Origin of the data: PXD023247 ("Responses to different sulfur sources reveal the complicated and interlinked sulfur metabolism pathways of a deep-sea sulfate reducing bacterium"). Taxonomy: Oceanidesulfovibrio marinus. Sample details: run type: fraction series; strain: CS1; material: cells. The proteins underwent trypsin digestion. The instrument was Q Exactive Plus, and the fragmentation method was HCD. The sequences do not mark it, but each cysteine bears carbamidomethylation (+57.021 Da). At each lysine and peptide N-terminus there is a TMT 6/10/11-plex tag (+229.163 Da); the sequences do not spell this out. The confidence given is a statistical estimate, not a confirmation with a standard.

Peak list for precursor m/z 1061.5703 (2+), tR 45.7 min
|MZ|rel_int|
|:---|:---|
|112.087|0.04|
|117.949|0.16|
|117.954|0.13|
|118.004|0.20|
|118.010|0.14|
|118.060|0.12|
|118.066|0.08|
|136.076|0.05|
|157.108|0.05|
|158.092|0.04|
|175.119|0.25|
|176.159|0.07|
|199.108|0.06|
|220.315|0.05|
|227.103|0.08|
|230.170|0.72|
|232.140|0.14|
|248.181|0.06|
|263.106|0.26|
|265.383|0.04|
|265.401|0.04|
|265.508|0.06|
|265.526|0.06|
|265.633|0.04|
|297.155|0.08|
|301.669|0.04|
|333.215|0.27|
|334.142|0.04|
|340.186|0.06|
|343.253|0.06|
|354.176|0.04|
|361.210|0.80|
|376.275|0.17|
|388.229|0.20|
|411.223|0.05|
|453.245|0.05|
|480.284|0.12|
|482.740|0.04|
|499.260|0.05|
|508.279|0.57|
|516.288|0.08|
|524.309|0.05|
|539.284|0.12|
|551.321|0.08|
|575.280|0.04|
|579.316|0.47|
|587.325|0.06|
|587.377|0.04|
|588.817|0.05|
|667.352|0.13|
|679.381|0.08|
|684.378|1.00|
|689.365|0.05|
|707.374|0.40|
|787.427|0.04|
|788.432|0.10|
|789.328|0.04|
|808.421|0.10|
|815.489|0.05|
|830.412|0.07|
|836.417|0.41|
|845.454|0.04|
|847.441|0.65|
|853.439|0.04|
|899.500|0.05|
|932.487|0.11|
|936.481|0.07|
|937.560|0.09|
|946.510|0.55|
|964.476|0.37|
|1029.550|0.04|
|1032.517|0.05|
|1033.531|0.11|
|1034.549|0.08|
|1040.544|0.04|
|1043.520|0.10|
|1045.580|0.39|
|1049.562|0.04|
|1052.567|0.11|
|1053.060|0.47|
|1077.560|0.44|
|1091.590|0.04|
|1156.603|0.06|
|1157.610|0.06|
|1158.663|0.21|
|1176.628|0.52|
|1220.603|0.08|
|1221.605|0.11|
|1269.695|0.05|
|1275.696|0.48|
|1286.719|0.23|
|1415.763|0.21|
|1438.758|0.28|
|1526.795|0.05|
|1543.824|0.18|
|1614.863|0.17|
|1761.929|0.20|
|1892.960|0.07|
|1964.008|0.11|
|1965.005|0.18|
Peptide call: MFAQEQLVVYPAQGVGR - almost certain
Chemical formula: C93[13C]4H153N24[15N]O26S
Theoretical neutral mass: 2121.1244 Da
Mass error: +0.8 ppm
Bond coverage: 15 of 16
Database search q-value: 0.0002
Labelled peaks: 112.087: R-NH3 immonium | 136.076: Y immonium | 157.108: y1-H2O | 158.092: y1-NH3 | 175.119: y1 | 230.170: intact tag | 232.140: y2 | 297.155: internal-PAQ | 333.215: a1 | 354.176: internal-PAQG | 361.210: b1 | 388.229: y4 | 453.245: internal-PAQGV | 480.284: a2 | 499.260: y5-NH3 | 508.279: b2 | 516.288: y5 | 551.321: a3 | 579.316: b3 | 587.325: y6 | 667.352: y7-NH3 | 679.381: a4 | 684.378: y7 | 689.365: b4-H2O | 707.374: b4 | 808.421: a5 | 830.412: y8-NH3 | 836.417: b5 | 847.441: y8 | 936.481: a6 | 946.510: y9 | 964.476: b6 | 1045.580: y10 | 1049.562: a7 | 1052.567: precursor-H2O(2+) | 1053.060: precursor-NH3(2+) | 1077.560: b7 | 1158.663: y11 | 1176.628: b8 | 1269.695: y12-NH3 | 1275.696: b9 | 1286.719: y12 | 1415.763: y13 | 1438.758: b10 | 1526.795: y14-NH3 | 1543.824: y14 | 1614.863: y15 | 1761.929: y16